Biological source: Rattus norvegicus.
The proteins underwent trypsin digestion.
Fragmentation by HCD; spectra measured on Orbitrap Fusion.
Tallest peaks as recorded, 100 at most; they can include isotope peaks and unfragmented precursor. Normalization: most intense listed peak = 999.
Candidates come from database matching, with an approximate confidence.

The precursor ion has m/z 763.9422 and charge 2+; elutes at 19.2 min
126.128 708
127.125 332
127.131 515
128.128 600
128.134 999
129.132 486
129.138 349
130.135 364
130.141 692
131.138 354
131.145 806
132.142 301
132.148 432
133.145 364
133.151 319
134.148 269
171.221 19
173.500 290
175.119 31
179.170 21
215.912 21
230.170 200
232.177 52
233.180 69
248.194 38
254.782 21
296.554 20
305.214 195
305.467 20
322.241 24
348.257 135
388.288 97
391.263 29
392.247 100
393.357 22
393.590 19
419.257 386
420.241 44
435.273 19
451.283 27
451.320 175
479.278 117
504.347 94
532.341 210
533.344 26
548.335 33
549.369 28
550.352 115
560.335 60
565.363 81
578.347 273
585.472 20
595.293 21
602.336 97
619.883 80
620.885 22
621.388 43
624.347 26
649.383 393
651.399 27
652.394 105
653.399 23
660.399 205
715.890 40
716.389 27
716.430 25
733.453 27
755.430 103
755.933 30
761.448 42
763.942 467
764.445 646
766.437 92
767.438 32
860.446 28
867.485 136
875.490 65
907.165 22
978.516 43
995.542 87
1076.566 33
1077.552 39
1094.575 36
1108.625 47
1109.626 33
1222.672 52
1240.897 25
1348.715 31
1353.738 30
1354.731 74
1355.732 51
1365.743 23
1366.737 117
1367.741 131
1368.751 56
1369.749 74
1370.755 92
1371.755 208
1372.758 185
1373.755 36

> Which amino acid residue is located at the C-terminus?
That is lysine (K).

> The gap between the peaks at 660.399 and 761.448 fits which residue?
For a gap of 101.049, the match is threonine (T), with residue mass 101.048.

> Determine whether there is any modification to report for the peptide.
Yes. To be listed: a TMTpro tag on the N-terminus and a TMTpro tag on K8.

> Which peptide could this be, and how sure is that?
#1 [+304.2071]-NIQTNSNK[+304.2071], near certain

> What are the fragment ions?
126.128 tag reporter, 127.125 tag reporter, 127.131 tag reporter, 128.128 tag reporter, 128.134 tag reporter, 129.132 tag reporter, 129.138 tag reporter, 130.135 tag reporter, 130.141 tag reporter, 131.138 tag reporter, 131.145 tag reporter, 132.142 tag reporter, 132.148 tag reporter, 133.145 tag reporter, 133.151 tag reporter, 134.148 tag reporter, 305.214 whole tag, 391.263 a1, 419.257 b1, 451.320 y1, 504.347 a2, 532.341 b2, 533.344 b2 13C, 548.335 y2-NH3, 565.363 y2, 652.394 y3, 653.399 y3 13C, 660.399 b3, 733.453 a4, 755.430 parent-NH3++, 755.933 parent-NH3++ 13C, 761.448 b4, 763.942 parent++, 764.445 parent++ 13C, 766.437 y4, 767.438 y4 13C, 867.485 y5, 875.490 b5, 978.516 y6-NH3, 995.542 y6, 1076.566 b7, 1108.625 y7, 1109.626 y7 13C

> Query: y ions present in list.
y1, y2, y3, y4, y5, y6 and y7.

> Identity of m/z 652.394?
The identity of the m/z 652.394 peak is y3: the last 3 residues (SNK), charge 1+.

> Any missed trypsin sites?
No, none.

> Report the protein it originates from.
Plakophilin-2 (Pkp2, F1M7L9), residues 569 to 576.